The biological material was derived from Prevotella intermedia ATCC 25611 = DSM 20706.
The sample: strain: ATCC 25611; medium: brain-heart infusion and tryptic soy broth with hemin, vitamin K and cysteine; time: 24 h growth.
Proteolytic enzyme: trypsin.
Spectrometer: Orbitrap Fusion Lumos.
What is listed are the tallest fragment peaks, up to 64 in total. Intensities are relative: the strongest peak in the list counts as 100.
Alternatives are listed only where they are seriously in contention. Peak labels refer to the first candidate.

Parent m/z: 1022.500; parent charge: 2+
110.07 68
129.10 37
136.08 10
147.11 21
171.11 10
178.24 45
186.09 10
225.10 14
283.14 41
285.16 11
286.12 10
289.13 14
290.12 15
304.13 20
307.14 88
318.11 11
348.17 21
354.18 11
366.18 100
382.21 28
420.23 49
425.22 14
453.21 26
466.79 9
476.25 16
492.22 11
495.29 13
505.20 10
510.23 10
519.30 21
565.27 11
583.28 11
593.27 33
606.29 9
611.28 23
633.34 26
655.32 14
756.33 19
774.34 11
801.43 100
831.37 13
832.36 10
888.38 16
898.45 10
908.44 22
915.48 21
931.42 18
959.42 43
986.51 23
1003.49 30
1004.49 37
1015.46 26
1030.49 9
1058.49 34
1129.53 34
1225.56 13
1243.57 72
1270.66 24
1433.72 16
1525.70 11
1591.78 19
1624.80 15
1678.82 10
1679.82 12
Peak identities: none made
Call: unidentified
Observed mass: 2042.985 Da